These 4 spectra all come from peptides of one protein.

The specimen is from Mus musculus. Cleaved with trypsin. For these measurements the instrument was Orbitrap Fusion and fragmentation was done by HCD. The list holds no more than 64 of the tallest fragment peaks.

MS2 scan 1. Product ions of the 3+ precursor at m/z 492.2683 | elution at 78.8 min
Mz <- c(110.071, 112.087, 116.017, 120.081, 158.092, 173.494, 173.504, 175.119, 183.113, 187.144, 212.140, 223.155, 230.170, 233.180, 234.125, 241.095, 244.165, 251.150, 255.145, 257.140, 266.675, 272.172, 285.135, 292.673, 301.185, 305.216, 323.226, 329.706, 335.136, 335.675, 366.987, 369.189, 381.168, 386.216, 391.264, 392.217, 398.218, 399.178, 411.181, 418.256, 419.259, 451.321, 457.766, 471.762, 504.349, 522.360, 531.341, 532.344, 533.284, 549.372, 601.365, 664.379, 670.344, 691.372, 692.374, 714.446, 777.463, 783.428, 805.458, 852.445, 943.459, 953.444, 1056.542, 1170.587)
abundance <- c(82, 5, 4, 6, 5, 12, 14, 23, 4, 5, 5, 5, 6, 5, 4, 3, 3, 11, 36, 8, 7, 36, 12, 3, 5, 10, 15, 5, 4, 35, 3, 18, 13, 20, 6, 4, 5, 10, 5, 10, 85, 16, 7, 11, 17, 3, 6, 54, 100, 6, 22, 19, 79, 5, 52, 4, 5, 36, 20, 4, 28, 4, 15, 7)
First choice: [TMTpro]-NLC[Carbamidomethyl]LHFNPR [99%]
Peak labels: 175.12 is y1 | 272.17 is y2 | 386.22 is y3 | 533.28 is y4 | 670.34 is y5 | 335.68 is y5++ | 783.43 is y6 | 392.22 is y6++ | 943.46 is y7 | 1056.54 is y8 | 419.26 is b1 | 532.34 is b2 | 692.37 is b3 | 805.46 is b4 | 471.76 is b5++ | 158.09 is y1-NH3 | 255.15 is y2-NH3 | 369.19 is y3-NH3 | 391.26 is a1 | 504.35 is a2 | 664.38 is a3 | 777.46 is a4 | 223.16 is LH-CO internal | 251.15 is LH internal | 257.14 is HF-CO internal | 285.14 is HF internal | 398.22 is LHF internal | 399.18 is HFN internal | 411.18 is C[Carbamidomethyl]LH internal | 110.07 is immonium H | 112.09 is immonium R-NH3 | 120.08 is immonium F | 305.22 is intact tag

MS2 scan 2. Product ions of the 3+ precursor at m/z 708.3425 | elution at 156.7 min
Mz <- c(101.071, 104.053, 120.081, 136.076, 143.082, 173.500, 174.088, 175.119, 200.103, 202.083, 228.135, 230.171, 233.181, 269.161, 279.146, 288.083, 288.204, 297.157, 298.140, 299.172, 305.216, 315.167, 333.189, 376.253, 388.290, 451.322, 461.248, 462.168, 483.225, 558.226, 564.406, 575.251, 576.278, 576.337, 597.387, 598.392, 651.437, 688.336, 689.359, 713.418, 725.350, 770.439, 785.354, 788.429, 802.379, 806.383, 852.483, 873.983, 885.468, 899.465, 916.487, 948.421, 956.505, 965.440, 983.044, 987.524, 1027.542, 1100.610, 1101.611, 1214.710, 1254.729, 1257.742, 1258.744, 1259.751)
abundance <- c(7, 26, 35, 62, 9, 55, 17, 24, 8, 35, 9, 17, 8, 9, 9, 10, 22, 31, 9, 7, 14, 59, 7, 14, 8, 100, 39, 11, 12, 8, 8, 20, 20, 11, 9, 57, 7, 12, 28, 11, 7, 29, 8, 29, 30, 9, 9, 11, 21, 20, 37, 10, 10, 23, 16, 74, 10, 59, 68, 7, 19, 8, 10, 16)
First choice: LNM[Oxidation]EAINYMAADGDFK[TMTpro] [99%]
Peak labels: 451.32 is y1 | 598.39 is y2 | 713.42 is y3 | 770.44 is y4 | 885.47 is y5 | 956.51 is y6 | 1027.54 is y7 | 228.14 is b2 | 575.25 is b5 | 688.34 is b6 | 802.38 is b7 | 965.44 is b8 | 558.23 is b5-NH3 | 785.35 is b7-NH3 | 948.42 is b8-NH3 | 288.08 is DGD internal | 299.17 is AIN internal | 462.17 is NM[Oxidation]EA internal | 104.05 is immonium M | 120.08 is immonium F | 136.08 is immonium Y | 305.22 is intact tag

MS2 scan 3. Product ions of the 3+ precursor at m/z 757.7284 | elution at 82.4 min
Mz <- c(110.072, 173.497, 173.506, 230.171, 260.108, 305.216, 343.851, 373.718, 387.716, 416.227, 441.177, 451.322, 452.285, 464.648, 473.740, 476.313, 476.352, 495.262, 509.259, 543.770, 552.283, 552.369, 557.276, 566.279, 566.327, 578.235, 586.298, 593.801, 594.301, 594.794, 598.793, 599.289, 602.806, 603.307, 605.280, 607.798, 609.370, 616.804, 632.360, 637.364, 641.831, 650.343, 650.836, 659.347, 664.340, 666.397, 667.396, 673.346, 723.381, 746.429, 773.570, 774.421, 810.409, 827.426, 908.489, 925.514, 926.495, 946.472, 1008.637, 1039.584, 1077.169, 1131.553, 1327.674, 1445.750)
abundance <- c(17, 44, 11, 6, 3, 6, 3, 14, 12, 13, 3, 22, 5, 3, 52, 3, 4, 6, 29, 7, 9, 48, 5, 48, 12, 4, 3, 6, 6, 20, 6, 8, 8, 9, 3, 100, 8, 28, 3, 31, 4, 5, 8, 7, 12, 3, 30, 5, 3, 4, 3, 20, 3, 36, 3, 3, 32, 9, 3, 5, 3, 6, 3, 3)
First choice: [TMTpro]-FNAHGDANTIVC[Carbamidomethyl]N[Deamidated]TK[TMTpro] [99%]
Peak labels: 451.32 is y1 | 552.37 is y2 | 667.40 is y3 | 827.43 is y4 | 926.50 is y5 | 1039.58 is y6 | 452.29 is b1 | 566.33 is b2 | 637.36 is b3 | 774.42 is b4 | 387.72 is b4++ | 416.23 is b5++ | 946.47 is b6 | 473.74 is b6++ | 509.26 is b7++ | 1131.55 is b8 | 566.28 is b8++ | 616.80 is b9++ | 673.35 is b10++ | 908.49 is y5-H2O | 557.28 is b8-H2O++ | 607.80 is b9-H2O++ | 1327.67 is b10-H2O | 664.34 is b10-H2O++ | 609.37 is a3 | 746.43 is a4 | 260.11 is VC[Carbamidomethyl] internal | 110.07 is immonium H | 305.22 is intact tag

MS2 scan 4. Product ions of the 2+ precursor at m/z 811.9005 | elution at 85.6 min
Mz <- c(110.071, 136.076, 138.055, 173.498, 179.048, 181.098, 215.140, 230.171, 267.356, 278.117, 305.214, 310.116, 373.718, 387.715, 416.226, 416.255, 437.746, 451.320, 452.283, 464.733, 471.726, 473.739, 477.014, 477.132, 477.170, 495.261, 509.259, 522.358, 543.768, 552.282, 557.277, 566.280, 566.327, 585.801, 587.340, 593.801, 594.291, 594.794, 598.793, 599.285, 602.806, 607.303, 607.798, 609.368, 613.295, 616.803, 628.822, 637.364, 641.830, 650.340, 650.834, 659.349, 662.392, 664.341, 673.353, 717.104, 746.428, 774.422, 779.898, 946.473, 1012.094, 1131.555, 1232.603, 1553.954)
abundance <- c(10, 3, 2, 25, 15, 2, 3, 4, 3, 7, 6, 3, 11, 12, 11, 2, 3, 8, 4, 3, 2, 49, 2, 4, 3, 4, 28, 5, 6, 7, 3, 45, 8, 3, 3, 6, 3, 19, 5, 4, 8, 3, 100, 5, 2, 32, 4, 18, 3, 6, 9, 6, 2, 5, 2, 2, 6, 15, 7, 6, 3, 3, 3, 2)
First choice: [TMTpro]-FNAHGDANTIVC[Carbamidomethyl] [99%]
Peak labels: 179.05 is y1 | 278.12 is y2 | 452.28 is b1 | 566.33 is b2 | 637.36 is b3 | 774.42 is b4 | 946.47 is b6 | 473.74 is b6++ | 509.26 is b7++ | 1131.56 is b8 | 566.28 is b8++ | 1232.60 is b9 | 616.80 is b9++ | 464.73 is b6-H2O++ | 557.28 is b8-H2O++ | 607.80 is b9-H2O++ | 664.34 is b10-H2O++ | 609.37 is a3 | 746.43 is a4 | 215.14 is TI internal | 310.12 is HGD internal | 110.07 is immonium H | 305.21 is intact tag

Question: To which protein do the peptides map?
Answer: Galectin-1 (Lgals1, P16045).

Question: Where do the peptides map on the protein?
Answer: NLCLHFNPR (41-49), FNAHGDANTIVC (50-61), FNAHGDANTIVCNTK (50-64), LNMEAINYMAADGDFK (113-128).

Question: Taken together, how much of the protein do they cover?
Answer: 40 of its 135 residues (30%).